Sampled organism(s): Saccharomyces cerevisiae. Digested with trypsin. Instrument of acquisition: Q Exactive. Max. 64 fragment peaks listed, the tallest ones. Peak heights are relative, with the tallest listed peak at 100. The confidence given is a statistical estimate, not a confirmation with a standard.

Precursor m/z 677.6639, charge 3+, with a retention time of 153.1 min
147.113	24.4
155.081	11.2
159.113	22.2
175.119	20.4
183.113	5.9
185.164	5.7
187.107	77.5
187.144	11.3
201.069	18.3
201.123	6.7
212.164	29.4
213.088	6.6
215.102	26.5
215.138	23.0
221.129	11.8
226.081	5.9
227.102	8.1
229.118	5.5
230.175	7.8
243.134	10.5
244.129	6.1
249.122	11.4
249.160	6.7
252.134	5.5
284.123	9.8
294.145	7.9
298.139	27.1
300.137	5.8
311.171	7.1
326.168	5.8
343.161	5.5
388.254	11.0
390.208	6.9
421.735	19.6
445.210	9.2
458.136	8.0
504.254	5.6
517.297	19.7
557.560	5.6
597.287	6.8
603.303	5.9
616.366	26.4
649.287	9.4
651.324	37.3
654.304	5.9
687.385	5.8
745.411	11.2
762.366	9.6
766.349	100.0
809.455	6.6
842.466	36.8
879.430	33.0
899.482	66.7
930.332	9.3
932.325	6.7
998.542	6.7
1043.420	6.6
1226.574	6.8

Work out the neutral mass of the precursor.
2029.970 Da = 3 × (m/z − 1.00728).

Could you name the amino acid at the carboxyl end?
Arginine [R].

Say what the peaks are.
{"y1": 175.119, "y3": 390.208, "y4": 504.254, "y5": 651.324, "y5++": 326.168, "y6": 766.349, "y7": 879.430, "b2": 243.134, "b5": 649.287, "b6": 762.366, "a2": 215.138}

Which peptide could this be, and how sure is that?
- LENYEILNYIDFNSQR [confident, 99%]

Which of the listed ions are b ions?
b2, b5 and b6.

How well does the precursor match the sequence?
The deviation from the calculated m/z of 677.6654 is -2.3 ppm.

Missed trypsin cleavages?
No missed cleavages.